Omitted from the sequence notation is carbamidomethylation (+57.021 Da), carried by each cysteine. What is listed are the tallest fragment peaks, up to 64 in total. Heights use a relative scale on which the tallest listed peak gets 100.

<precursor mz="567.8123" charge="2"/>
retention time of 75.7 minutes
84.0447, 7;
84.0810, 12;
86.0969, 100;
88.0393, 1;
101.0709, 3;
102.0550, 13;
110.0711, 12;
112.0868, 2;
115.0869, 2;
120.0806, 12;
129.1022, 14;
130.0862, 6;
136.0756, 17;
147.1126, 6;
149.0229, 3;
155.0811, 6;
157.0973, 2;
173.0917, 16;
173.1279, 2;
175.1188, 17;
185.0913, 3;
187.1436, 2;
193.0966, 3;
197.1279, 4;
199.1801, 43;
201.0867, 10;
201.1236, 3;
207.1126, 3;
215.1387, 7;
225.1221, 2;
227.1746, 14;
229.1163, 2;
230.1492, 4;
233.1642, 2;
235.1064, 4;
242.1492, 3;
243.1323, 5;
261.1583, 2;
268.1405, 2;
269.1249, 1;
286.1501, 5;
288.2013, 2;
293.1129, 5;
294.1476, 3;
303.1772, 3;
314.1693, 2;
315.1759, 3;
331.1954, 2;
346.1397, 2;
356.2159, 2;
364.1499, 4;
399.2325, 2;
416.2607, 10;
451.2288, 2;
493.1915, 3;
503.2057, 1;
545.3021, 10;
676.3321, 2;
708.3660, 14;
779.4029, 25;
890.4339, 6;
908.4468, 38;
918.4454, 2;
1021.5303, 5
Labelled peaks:
175.1188,y1
303.1772,y2
416.2607,y3
545.3021,y4
708.3660,y5
779.4029,y6
908.4468,y7
1021.5303,y8
227.1746,b2
356.2159,b3
286.1501,y2-NH3
399.2325,y3-NH3
890.4339,y7-H2O
199.1801,a2
173.0917,int(EA-CO)
201.0867,int(EA)
207.1126,int(AY-CO)
215.1387,int(LE-CO)
225.1221,int(LE-H2O)
235.1064,int(AY)
242.1492,int(IQ)
243.1323,int(LE)
293.1129,int(YE)
314.1693,int(LEA)
346.1397,int(EAY-H2O)
364.1499,int(EAY)
493.1915,int(EAYE)
84.0447,imm E-H2O
86.0969,imm L/I
101.0709,imm Q
102.0550,imm E
112.0868,imm R-NH3
136.0756,imm Y
Best hit: LLEAYEIQR - firm, 99%
Elemental formula: C51H83N13O16
Theoretical neutral mass: 1133.6081 Da
Precursor mass error: +1.7 ppm
Observed mass: 1133.610 Da
Order not fixed by the main ion series: none

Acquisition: Source organism: Schistosoma mansoni. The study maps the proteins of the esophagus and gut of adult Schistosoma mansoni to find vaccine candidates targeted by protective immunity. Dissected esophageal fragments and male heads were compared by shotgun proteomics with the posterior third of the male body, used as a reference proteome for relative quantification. Sample details: material: male posterior third (back end); time: adult, 45 days after mouse infection; sex: male. The proteins were cleaved with trypsin.